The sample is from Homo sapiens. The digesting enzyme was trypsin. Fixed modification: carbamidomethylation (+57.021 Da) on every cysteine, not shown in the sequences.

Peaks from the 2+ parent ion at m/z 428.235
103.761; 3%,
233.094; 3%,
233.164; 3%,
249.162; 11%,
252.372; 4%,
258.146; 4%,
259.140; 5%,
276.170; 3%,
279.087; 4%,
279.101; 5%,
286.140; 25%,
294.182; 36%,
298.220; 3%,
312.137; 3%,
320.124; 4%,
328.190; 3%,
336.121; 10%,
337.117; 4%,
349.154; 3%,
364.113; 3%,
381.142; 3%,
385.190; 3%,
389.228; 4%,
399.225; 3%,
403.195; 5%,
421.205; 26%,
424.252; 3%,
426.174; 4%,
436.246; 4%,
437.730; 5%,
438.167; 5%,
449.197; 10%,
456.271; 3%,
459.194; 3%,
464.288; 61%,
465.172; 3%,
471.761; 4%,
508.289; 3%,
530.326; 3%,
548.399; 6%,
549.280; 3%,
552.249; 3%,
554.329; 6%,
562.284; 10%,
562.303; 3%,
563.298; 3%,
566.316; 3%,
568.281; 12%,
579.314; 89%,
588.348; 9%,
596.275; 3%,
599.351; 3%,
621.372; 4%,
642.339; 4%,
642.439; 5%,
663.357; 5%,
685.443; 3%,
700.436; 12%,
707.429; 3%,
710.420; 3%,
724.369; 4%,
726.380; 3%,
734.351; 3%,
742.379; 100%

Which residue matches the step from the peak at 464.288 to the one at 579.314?
The separation is 115.026, consistent with aspartate (D) at residue mass 115.027.

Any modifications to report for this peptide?
No modification to report.

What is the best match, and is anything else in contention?
LYDGLFK (99%)

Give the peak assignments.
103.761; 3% [?],
233.094; 3% [?],
233.164; 3% [?],
249.162; 11% [a2],
252.372; 4% [?],
258.146; 4% [?],
259.140; 5% [?],
276.170; 3% [y2-H2O],
279.087; 4% [?],
279.101; 5% [?],
286.140; 25% [int DGL],
294.182; 36% [y2],
298.220; 3% [?],
312.137; 3% [?],
320.124; 4% [?],
328.190; 3% [?],
336.121; 10% [int YDG],
337.117; 4% [?],
349.154; 3% [?],
364.113; 3% [?],
381.142; 3% [?],
385.190; 3% [?],
389.228; 4% [?],
399.225; 3% [?],
403.195; 5% [?],
421.205; 26% [?],
424.252; 3% [?],
426.174; 4% [?],
436.246; 4% [?],
437.730; 5% [?],
438.167; 5% [?],
449.197; 10% [?],
456.271; 3% [?],
459.194; 3% [?],
464.288; 61% [y4],
465.172; 3% [?],
471.761; 4% [?],
508.289; 3% [?],
530.326; 3% [?],
548.399; 6% [?],
549.280; 3% [?],
552.249; 3% [?],
554.329; 6% [?],
562.284; 10% [b5],
562.303; 3% [?],
563.298; 3% [?],
566.316; 3% [?],
568.281; 12% [?],
579.314; 89% [y5],
588.348; 9% [?],
596.275; 3% [?],
599.351; 3% [?],
621.372; 4% [?],
642.339; 4% [?],
642.439; 5% [?],
663.357; 5% [?],
685.443; 3% [?],
700.436; 12% [?],
707.429; 3% [?],
710.420; 3% [?],
724.369; 4% [y6-H2O],
726.380; 3% [?],
734.351; 3% [?],
742.379; 100% [y6]

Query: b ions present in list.
b5.

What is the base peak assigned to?
At m/z 742.379: y6, corresponding to the last 6 residues (YDGLFK), charge 1+.

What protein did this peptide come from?
DNA damage-binding protein 1 (DDB1, Q16531), residues 135 to 141.